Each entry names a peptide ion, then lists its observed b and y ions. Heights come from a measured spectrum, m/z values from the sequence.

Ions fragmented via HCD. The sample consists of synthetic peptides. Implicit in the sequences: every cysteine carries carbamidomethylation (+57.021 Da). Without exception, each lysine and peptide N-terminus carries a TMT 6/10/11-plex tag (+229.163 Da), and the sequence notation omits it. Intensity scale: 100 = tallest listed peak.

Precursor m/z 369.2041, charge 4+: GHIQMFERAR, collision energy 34
175.119	18	y1
201.632	12	y3(2+)
212.629	23	b2(2+)
246.156	10	y2
266.154	2	y4(2+)
287.192	35	b1
333.200	20	b4(2+)
339.688	11	y5(2+)
396.542	5	y9(3+)
398.720	3	b5(2+)
402.257	3	y3
405.208	49	y6(2+)
424.251	100	b2
469.237	71	y7(2+)
472.255	1	b6(2+)
525.779	24	y8(2+)
531.300	2	y4
537.335	8	b3
594.309	1	y9(2+)
678.368	3	y5
809.409	2	y6

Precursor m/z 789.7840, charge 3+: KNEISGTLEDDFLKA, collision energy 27
415.760	44	b3(2+)
447.313	52	y2
472.302	44	b4(2+)
515.818	32	b5(2+)
544.329	20	b6(2+)
560.397	36	y3
594.853	68	b7(2+)
651.395	72	b8(2+)
707.465	52	y4
715.916	88	b9(2+)
773.430	80	b10(2+)
822.492	36	y5
830.943	100	b11(2+)
904.478	36	b12(2+)
937.519	32	y6
943.598	8	b4
961.020	20	b13(2+)
1066.562	32	y7
1179.646	12	y8
1337.715	8	y10
1424.747	12	y11

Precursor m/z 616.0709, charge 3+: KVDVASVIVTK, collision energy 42
294.218	5	b1(2+)
343.752	3	b2(2+)
376.276	22	y1
401.265	100	b3(2+)
450.800	16	b4(2+)
477.323	43	y2
486.318	31	b5(2+)
529.834	57	b6(2+)
576.392	36	y3
579.368	17	b7(2+)
587.428	4	b1
635.910	7	b8(2+)
685.445	2	b9(2+)
689.476	18	y4
788.544	3	y5
801.523	8	b3
875.576	5	y6
900.592	3	b4
946.613	3	y7
971.629	4	b5
1045.682	2	y8
1058.661	6	b6
1157.729	3	b7

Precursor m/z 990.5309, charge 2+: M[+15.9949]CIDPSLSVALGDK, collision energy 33
376.276	100	y1
377.206	10	b1
491.303	9	y2
537.236	8	b2
548.324	37	y3
650.320	8	b3
661.408	21	y4
732.445	28	y5
765.347	53	b4
831.514	9	y6
918.546	19	y7
1031.630	6	y8
1118.662	3	y9
1215.715	82	y10
1248.617	3	b9
1330.742	12	y11
1443.826	4	y12
1603.856	4	y13
1604.786	3	b13

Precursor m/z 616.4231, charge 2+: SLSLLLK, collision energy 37
317.202	74	b1
376.276	100	y1
430.286	46	b2
489.360	67	y2
517.318	58	b3
602.444	50	y3
630.402	59	b4
715.528	23	y4
743.486	60	b5
802.560	34	y5
856.570	27	b6
915.644	17	y6

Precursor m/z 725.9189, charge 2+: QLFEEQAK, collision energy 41
358.229	100	b1
376.276	37	y1
447.313	29	y2
471.313	45	b2
575.371	20	y3
618.381	24	b3
704.414	18	y4
747.424	27	b4
833.457	14	y5
876.466	21	b5
980.525	17	y6
1004.525	15	b6
1075.562	6	b7
1093.609	17	y7

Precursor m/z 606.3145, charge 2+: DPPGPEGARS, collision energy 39
106.050	1	y1
262.151	1	y2
308.656	2	y6(2+)
345.197	100	b1
385.693	7	y8(2+)
390.210	13	y4
434.220	14	y9(2+)
442.250	6	b2
553.793	4	b9(2+)
596.324	15	b4
616.305	3	y6
673.326	9	y7
770.379	10	y8
822.419	4	b6
867.432	97	y9
879.441	2	b7
950.478	2	b8

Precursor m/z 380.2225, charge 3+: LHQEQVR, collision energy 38
175.119	53	y1
240.660	16	b2(2+)
274.187	15	y2
304.690	7	b3(2+)
343.254	100	b1
369.211	9	b4(2+)
398.707	4	y6(2+)
402.246	26	y3
480.313	35	b2
531.289	27	y4
608.372	3	b3
659.347	22	y5
737.414	2	b4